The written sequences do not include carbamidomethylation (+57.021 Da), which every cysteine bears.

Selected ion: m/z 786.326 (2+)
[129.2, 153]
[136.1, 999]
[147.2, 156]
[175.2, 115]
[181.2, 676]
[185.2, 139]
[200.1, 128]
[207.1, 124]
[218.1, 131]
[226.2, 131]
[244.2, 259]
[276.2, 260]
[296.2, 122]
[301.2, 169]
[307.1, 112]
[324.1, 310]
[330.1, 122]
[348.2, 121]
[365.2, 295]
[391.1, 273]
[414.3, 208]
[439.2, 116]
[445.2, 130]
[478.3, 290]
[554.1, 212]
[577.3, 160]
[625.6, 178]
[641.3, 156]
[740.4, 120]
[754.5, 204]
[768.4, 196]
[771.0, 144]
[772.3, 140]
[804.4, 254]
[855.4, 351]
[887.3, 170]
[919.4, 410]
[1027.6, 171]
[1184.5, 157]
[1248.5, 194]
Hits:
  YCDDVDYYLM[+15.9949]AK, probability 99%
Chemical formula: C69H98N14O24S2
Calculated mass: 1570.6320 Da
Cleavages seen: 10 of 11
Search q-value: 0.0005
Fragment ions:
[129.2, 153] <y_1-H2O>
[136.1, 999] <unassigned>
[147.2, 156] <y_1>
[175.2, 115] <unassigned>
[181.2, 676] <unassigned>
[185.2, 139] <unassigned>
[200.1, 128] <y_2-H2O>
[207.1, 124] <unassigned>
[218.1, 131] <y_2>
[226.2, 131] <unassigned>
[244.2, 259] <unassigned>
[276.2, 260] <unassigned>
[296.2, 122] <a_2>
[301.2, 169] <unassigned>
[307.1, 112] <b_2-NH3>
[324.1, 310] <b_2>
[330.1, 122] <unassigned>
[348.2, 121] <y_3-NH3>
[365.2, 295] <y_3>
[391.1, 273] <unassigned>
[414.3, 208] <unassigned>
[439.2, 116] <b_3>
[445.2, 130] <unassigned>
[478.3, 290] <y_4>
[554.1, 212] <b_4>
[577.3, 160] <unassigned>
[625.6, 178] <unassigned>
[641.3, 156] <y_5>
[740.4, 120] <unassigned>
[754.5, 204] <unassigned>
[768.4, 196] <unassigned>
[771.0, 144] <unassigned>
[772.3, 140] <unassigned>
[804.4, 254] <y_6>
[855.4, 351] <unassigned>
[887.3, 170] <unassigned>
[919.4, 410] <y_7>
[1027.6, 171] <unassigned>
[1184.5, 157] <unassigned>
[1248.5, 194] <y_10>

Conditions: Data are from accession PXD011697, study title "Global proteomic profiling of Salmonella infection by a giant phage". Organism: Salmonella phage SPN3US. Recorded for this sample: material: cells; medium: M9CA medium with glucose. The sample was digested using trypsin. Data were collected on Orbitrap Fusion Lumos. Fragment tolerance: 0.5 m/z.